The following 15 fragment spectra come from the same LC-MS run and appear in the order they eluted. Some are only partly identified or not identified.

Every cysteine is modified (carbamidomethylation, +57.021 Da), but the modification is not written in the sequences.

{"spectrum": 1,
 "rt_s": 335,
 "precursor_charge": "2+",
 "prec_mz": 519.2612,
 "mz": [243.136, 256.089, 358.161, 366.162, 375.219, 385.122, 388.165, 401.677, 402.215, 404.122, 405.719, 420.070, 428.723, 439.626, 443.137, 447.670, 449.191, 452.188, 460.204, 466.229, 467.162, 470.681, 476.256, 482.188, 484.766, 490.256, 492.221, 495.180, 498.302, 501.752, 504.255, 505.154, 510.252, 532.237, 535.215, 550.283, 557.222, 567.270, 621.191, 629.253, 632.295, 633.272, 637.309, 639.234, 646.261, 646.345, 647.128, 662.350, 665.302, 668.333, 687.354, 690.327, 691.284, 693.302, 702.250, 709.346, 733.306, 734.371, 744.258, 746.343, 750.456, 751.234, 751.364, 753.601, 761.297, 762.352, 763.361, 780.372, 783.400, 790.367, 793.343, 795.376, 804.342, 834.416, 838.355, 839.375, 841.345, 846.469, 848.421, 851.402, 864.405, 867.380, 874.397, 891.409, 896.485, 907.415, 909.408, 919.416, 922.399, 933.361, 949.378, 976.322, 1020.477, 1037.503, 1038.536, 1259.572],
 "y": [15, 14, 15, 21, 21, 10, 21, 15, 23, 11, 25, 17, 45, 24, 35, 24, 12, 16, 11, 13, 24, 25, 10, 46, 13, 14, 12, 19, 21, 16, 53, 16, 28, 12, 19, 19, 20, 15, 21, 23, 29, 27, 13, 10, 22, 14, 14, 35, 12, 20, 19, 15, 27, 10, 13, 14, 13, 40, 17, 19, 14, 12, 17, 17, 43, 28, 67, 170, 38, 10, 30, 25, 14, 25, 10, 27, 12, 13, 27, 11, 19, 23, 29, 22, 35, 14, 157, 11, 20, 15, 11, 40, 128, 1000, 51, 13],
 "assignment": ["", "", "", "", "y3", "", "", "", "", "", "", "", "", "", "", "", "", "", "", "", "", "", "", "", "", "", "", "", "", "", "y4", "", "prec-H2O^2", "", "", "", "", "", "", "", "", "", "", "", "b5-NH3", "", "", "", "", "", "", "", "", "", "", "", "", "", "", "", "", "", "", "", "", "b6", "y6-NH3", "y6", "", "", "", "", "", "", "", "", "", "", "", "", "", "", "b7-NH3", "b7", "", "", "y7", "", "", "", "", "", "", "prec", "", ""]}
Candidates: {"KEFEEVEK": 0.65}

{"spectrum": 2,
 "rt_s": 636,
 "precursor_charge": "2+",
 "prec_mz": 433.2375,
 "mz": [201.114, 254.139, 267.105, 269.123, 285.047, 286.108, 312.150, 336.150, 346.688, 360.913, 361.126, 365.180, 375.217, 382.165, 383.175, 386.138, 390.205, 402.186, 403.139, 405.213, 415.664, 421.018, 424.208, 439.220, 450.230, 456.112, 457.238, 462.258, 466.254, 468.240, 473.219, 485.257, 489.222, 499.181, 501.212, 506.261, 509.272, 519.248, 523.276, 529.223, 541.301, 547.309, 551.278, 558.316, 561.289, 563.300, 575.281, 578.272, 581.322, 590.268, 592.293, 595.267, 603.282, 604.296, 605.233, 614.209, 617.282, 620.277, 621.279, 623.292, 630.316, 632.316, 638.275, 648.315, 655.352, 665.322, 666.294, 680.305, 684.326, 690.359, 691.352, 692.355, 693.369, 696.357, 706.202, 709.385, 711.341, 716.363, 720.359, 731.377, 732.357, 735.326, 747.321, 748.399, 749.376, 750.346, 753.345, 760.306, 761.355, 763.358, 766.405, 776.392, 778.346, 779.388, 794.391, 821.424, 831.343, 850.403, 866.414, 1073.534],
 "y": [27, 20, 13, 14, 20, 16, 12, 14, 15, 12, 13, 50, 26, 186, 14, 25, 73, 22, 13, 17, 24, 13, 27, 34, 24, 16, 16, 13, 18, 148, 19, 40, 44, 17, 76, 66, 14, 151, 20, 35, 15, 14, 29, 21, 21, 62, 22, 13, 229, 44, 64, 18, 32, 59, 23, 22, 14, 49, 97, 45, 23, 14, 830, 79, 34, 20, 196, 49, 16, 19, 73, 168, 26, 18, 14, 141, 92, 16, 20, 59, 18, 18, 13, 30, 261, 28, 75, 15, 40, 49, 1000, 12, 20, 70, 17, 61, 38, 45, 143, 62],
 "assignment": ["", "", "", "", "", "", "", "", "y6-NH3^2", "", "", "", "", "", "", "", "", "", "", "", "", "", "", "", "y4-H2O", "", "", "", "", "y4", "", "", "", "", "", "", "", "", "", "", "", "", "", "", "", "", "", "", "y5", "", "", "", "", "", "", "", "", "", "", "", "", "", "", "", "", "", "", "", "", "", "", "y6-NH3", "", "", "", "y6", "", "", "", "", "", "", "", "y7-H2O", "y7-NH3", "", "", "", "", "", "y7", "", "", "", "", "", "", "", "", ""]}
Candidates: {"VGQIGTYK": 0.75}

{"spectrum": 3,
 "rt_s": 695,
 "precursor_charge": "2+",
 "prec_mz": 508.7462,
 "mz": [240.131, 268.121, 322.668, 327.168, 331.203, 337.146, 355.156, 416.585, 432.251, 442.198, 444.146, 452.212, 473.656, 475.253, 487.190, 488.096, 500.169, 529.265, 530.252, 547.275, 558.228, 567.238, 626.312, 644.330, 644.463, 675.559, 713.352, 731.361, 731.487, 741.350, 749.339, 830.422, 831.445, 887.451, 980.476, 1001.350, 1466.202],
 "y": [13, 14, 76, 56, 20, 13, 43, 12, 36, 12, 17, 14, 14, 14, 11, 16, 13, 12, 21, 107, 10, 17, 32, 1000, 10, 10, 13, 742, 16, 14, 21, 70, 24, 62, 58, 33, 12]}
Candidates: none found

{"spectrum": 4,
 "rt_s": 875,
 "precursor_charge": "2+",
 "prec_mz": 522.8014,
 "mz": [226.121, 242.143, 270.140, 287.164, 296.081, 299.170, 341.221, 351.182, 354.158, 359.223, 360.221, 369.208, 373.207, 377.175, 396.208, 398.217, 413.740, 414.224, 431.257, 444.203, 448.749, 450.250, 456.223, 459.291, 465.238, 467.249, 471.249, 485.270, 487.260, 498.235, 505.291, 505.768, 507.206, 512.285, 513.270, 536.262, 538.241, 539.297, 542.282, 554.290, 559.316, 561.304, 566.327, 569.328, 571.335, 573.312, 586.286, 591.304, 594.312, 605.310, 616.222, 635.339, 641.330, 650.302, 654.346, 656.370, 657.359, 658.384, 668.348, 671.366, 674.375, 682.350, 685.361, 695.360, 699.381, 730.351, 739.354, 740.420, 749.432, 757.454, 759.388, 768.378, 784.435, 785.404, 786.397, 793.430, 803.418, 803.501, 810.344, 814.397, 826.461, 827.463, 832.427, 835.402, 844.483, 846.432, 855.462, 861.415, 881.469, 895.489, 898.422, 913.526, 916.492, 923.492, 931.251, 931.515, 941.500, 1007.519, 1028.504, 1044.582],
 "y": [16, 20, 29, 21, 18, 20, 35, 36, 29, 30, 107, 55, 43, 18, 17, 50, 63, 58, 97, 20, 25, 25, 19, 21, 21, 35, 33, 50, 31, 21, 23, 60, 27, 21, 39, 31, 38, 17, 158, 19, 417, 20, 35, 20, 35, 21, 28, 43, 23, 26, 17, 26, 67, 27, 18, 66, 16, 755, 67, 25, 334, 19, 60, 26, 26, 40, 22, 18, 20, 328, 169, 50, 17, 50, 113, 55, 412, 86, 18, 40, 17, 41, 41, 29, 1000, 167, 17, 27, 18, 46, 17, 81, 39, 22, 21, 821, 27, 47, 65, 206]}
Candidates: unassigned

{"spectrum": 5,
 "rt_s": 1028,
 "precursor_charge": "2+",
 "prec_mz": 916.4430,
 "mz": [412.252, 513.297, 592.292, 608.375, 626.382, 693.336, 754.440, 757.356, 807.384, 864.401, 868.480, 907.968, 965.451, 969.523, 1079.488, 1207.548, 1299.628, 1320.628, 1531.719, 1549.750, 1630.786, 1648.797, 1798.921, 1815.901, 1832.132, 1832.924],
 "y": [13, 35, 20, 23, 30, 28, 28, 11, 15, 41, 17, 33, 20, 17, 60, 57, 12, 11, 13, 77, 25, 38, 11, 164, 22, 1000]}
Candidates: no peptide assigned
Several fragments fit a peptide of similar m/z: IAVQTLQNTGNTTDQTK, charge 2, m/z 916.96; its peaks: b4 412.252, y5 592.292, y7 807.384, y8 864.401, y9 965.451, y11 1207.548, y14 1549.750

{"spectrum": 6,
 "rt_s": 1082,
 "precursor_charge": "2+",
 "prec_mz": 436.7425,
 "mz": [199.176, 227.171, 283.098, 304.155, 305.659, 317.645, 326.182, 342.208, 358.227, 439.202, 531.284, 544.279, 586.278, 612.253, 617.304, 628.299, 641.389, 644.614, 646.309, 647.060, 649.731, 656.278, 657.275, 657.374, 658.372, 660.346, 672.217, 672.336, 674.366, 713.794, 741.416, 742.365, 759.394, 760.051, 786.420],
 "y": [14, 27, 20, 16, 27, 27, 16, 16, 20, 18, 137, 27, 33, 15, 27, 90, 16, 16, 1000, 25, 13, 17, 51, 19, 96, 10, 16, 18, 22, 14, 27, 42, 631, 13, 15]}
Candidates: no peptide assigned

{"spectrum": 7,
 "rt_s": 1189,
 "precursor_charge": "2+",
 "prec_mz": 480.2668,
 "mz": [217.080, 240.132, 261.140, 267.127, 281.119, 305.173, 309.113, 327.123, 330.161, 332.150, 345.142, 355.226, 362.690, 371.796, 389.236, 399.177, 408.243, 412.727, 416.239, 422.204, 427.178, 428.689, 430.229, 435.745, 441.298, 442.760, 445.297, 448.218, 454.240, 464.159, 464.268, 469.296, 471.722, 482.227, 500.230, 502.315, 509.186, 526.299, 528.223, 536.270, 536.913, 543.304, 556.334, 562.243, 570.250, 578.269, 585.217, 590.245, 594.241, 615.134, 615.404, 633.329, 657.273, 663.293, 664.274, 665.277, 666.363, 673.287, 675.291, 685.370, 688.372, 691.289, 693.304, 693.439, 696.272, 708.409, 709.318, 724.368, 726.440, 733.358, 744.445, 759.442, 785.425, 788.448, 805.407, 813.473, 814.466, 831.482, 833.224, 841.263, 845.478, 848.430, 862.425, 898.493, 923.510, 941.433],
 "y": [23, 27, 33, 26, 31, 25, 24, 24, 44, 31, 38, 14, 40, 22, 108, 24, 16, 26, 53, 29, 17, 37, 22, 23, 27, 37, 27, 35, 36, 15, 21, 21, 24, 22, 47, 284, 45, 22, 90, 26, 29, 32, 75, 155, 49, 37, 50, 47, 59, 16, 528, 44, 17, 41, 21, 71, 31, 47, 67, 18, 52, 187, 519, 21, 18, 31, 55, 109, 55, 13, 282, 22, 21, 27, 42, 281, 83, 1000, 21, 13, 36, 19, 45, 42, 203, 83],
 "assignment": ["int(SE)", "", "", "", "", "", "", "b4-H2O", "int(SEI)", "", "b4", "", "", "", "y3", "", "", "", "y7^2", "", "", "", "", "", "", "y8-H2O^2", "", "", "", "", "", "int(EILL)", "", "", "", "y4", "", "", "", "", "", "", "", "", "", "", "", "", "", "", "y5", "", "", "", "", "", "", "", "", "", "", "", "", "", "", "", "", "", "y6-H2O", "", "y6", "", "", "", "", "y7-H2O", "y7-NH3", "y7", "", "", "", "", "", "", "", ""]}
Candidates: {"GASEILLEK": 0.75}

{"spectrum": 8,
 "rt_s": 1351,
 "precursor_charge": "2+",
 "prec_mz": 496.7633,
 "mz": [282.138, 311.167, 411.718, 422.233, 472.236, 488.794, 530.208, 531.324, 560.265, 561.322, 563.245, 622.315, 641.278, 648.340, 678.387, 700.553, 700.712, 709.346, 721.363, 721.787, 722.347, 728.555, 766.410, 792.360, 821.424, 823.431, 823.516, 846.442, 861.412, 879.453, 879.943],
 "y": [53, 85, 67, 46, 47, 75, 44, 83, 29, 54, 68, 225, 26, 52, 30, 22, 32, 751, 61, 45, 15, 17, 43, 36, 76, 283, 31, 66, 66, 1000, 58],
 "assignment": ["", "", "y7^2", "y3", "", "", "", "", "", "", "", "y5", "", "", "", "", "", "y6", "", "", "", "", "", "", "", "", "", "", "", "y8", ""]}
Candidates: {"LGLSAEFQK": 0.90}

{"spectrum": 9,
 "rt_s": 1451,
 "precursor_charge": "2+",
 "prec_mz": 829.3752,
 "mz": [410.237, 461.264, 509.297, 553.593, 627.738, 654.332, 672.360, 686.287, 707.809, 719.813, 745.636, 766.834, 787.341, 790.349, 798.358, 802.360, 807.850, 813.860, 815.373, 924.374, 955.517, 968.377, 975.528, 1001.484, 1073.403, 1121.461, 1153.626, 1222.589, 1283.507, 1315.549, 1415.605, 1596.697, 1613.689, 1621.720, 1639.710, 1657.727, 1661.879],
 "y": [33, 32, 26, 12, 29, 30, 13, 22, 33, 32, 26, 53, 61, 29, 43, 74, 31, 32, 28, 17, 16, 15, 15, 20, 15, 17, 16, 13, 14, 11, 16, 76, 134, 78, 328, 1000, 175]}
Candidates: unidentified

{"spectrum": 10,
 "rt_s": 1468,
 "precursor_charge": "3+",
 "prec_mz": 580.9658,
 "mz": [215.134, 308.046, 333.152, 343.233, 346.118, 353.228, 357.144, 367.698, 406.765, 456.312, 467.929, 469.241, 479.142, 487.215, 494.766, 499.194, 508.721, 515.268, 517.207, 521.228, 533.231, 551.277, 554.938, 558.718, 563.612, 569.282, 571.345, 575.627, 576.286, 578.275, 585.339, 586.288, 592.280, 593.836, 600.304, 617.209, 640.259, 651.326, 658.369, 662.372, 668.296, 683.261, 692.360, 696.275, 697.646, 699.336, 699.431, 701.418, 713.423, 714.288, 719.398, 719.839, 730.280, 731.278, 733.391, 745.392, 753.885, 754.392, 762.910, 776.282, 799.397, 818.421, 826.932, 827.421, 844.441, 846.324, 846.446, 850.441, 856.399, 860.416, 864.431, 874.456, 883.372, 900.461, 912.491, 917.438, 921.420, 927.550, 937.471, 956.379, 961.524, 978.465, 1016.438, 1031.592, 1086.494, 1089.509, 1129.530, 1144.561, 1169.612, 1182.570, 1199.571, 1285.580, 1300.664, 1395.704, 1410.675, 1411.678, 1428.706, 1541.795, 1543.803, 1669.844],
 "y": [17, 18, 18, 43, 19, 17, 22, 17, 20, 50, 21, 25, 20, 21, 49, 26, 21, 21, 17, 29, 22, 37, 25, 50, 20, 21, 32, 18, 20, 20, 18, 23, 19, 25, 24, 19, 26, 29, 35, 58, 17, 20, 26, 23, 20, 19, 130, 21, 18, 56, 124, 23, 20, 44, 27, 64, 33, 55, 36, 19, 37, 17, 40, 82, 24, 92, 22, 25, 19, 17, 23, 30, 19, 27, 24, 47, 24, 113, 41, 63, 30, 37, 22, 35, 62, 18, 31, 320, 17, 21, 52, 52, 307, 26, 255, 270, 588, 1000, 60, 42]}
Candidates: unidentified

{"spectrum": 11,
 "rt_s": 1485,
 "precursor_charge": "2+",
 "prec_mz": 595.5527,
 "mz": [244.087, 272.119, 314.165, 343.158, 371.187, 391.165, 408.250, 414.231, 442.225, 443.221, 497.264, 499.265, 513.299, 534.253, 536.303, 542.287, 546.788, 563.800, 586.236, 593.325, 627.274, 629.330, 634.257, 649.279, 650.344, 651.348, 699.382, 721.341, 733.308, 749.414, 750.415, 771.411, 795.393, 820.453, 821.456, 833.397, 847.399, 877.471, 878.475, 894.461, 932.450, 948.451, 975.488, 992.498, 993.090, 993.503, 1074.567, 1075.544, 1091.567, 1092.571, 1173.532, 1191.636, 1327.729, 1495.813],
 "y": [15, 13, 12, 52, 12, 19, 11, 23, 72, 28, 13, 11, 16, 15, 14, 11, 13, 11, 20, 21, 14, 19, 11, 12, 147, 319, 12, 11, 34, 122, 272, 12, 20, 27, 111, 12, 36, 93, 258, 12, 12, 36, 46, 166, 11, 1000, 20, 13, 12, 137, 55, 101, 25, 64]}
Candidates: none found
Several fragments fit a peptide of similar m/z: VVDGAVGGEFIK, charge 2, m/z 595.82; its peaks: y5 593.325, y7 749.414, y8 820.453, y10 992.498, y11 1091.567

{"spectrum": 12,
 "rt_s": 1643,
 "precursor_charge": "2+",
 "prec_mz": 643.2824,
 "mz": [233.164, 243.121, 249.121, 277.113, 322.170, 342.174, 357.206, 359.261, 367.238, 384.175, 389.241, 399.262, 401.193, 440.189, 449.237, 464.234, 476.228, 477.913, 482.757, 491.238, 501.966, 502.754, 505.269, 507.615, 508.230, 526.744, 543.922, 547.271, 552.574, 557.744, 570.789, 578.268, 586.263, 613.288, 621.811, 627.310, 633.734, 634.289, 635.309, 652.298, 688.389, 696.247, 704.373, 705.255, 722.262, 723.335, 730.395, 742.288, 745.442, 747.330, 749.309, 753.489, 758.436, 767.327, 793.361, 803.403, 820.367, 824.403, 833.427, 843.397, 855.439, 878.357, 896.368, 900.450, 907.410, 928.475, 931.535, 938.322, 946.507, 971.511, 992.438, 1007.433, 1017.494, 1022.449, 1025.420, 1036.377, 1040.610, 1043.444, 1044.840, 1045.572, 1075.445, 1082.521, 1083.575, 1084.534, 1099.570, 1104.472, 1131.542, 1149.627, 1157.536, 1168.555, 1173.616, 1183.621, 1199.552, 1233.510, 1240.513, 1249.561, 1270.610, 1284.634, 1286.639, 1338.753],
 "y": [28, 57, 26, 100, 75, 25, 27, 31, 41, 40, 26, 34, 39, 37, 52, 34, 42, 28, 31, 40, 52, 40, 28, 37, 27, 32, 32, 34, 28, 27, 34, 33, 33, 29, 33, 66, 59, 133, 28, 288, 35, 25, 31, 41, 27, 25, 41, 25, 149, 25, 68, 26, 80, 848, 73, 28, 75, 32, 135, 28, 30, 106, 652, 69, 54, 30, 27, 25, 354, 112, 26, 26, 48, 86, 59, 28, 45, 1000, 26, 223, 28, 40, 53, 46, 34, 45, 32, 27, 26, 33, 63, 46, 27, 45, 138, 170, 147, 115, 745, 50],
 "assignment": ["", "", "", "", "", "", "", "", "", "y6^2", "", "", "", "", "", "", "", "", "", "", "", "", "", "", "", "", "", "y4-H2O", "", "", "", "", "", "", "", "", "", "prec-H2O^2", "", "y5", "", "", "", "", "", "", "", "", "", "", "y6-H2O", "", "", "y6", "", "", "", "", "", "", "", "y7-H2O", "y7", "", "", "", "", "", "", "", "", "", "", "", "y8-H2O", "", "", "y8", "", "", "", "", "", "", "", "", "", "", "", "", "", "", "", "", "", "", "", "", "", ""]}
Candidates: {"ELFEDSDQFR": 0.70}

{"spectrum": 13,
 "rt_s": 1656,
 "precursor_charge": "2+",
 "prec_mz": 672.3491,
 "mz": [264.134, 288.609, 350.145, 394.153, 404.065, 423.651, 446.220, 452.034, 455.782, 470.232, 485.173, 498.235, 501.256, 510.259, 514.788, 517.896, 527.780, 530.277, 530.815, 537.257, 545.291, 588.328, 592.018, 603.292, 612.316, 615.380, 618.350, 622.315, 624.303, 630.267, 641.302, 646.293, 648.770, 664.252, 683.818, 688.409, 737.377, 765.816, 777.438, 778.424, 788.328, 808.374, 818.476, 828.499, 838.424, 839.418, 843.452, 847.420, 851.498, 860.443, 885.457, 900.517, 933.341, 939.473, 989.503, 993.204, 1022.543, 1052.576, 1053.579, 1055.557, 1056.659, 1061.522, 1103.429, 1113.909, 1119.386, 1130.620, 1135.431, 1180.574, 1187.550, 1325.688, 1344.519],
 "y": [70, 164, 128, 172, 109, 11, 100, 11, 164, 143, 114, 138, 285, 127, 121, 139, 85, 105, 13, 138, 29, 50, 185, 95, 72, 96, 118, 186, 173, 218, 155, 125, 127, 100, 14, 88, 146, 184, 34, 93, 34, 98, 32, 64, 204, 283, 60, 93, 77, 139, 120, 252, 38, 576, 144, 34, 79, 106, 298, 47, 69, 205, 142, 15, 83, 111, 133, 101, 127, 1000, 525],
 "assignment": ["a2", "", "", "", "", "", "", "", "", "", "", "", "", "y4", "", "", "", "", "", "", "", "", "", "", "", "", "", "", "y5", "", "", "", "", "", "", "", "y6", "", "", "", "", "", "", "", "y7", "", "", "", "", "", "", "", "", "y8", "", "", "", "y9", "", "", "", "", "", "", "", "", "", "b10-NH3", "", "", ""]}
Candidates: {"QYLTTLNSEFK": 0.85}

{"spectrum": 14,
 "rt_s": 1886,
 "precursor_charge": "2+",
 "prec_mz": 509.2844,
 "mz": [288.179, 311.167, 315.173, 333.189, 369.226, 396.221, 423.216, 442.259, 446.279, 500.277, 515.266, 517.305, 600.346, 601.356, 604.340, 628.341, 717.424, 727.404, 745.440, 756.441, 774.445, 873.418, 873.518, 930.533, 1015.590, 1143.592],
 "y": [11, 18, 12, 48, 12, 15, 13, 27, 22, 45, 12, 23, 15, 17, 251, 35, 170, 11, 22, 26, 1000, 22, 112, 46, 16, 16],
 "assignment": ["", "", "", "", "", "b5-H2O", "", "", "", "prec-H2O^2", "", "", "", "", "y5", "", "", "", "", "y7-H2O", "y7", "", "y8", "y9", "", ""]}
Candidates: {"SGVVAKSDVR": 0.80}

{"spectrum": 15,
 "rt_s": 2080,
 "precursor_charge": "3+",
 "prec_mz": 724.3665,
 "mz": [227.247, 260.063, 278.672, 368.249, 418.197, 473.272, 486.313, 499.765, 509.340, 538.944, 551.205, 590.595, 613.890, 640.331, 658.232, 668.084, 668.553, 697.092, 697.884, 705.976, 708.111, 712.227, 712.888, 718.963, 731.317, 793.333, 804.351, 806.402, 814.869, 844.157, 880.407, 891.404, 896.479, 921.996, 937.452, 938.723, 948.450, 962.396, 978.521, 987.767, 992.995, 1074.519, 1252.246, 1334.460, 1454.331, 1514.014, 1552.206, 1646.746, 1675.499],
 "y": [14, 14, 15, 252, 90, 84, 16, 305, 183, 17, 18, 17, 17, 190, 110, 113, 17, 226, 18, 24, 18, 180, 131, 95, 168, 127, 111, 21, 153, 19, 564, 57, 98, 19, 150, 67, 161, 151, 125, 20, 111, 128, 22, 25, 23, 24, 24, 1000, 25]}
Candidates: unidentified

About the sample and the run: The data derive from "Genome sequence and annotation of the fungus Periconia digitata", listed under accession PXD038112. The sample originates from Periconia digitata. Digestion was done with trypsin. MS instrument: timsTOF Pro.